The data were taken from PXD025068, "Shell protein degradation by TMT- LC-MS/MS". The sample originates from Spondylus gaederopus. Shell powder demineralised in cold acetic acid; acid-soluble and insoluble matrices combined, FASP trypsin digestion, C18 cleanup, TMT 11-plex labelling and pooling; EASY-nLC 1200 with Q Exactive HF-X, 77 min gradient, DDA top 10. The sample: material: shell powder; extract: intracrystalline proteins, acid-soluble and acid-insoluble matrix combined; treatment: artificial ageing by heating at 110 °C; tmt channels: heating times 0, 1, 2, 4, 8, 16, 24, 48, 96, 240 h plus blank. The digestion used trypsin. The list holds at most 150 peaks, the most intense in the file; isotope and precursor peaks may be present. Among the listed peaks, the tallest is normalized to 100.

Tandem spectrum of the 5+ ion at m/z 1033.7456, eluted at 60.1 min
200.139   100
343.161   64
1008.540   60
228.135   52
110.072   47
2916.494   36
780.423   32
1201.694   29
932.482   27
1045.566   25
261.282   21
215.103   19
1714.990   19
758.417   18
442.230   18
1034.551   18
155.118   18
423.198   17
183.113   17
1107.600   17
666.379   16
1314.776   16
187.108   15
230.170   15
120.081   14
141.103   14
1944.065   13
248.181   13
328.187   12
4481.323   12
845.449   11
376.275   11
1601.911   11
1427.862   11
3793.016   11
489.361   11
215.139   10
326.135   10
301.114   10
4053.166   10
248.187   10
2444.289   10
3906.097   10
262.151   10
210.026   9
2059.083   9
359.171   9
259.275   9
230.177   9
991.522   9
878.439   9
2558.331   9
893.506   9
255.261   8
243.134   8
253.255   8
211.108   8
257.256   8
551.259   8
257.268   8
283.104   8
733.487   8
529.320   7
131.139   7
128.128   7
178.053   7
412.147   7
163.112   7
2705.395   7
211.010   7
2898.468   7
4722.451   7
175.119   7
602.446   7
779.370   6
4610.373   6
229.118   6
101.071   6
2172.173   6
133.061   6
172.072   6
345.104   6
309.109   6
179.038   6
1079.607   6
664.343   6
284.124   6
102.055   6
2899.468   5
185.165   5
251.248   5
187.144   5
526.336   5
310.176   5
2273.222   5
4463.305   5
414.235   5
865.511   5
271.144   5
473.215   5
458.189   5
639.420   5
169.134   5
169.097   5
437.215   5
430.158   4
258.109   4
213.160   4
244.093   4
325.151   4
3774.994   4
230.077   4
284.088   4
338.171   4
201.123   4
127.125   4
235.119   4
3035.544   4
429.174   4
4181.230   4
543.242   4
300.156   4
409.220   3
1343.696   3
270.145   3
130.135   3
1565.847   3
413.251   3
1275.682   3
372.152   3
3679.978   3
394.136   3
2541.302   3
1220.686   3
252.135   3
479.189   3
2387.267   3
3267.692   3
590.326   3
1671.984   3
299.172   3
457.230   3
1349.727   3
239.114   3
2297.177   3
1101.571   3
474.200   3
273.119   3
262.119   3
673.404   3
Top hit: (+229.16)-LGEHNIDVLEGNEQ(+0.98)FINAAK(+229.16)IITHPNFN(+0.98)GNTLDNDIMLIK(+229.16)
Assignment confidence: very low, 10%
Alternatives: (+229.16)-LGEHNIDVLEGN(+0.98)EQFINAAK(+229.16)IITHPNFN(+0.98)GNTLDNDIMLIK(+229.16) (very low, 10%); (+229.16)-LGEHNIDVLEGNEQFINAAK(+229.16)IITHPNFN(+0.98)GN(+0.98)TLDNDIMLIK(+229.16) (very low, 10%); (+229.16)-LGEHNIDVLEGNEQFIN(+0.98)AAK(+229.16)IITHPNFN(+0.98)GNTLDNDIMLIK(+229.16) (very low, 10%); other (low, 60%)
The site of the modification is ambiguous.
Precursor neutral mass: 5163.692 Da
What each peak is for the first candidate:
y1 +K(+229.16): 376.275
y2 +I: 489.361
y3 +L: 602.446
y4 +M: 733.487
b3 +(+229.16)-LGE: 529.320
b4 +H: 666.379
b5 +N: 780.423
b6 +I: 893.506
b7 +D: 1008.540
b8 +V: 1107.600
b9 +L: 1220.686
b10 +E: 1349.727
y36-H2O: 4481.323
a6: 865.511
a8: 1079.607
imm. E: 102.055
imm. H: 110.072
imm. F: 120.081
tag ion: 230.170
reporter: 127.125
reporter: 128.128
reporter: 130.135
reporter: 131.139